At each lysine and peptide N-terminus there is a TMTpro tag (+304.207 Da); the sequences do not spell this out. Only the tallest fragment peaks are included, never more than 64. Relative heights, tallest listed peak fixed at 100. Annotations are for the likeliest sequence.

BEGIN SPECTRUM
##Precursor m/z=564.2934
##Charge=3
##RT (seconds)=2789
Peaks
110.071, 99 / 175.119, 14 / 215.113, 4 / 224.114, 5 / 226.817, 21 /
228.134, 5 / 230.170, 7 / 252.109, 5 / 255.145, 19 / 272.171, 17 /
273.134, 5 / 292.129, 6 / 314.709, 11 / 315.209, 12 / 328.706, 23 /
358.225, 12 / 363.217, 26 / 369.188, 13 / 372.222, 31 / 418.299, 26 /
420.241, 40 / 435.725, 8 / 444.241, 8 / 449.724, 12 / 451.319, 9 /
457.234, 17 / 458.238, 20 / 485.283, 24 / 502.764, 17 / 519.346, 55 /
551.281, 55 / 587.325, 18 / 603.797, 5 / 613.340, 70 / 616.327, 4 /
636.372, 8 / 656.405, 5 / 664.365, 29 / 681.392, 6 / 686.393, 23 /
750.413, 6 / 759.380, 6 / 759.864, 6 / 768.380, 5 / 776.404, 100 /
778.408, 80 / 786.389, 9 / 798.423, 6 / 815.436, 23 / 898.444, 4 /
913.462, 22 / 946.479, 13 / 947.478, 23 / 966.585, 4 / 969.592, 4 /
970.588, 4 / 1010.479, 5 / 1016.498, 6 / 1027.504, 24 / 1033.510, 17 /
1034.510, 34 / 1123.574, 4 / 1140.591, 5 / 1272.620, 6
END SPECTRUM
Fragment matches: 175.119 y1, 272.171 y2, 485.283 y4, 613.340 y5, 776.404 y6, 913.462 y7, 457.234 y7^2, 1027.504 y8, 1140.591 y9, 420.241 b1, 551.281 b2, 664.365 b3, 778.408 b4, 458.238 b5^2, 603.797 b7^2, 255.145 y2-NH3, 369.188 y3-NH3, 759.380 y6-NH3, 1010.479 y8-NH3, 898.444 b5-NH3, 449.724 b5-NH3^2, 636.372 a3, 750.413 a4, 224.114 internal NH-CO, 228.134 internal IN, 252.109 internal NH, 292.129 internal YQ, 110.071 H immonium
Proposed sequence: DMINHYQVNPR (0.99)
Monoisotopic mass: 1689.8582 Da | Precursor error: +0.1 ppm | Explained intensity: 59% | Backbone bonds with an ion: 9 of 10 | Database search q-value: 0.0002 | Neutral mass: 1689.858 Da
Likely co-fragmented peptide: LTHSMEVQQVGR [z=3] - 519.346 b2, 587.325 y5, 656.405 b3, 686.393 y6, 815.436 y7, 946.479 y8, 1033.510 y9

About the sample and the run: Proteins were cut into peptides with trypsin. The peptides were measured on Orbitrap Fusion Lumos.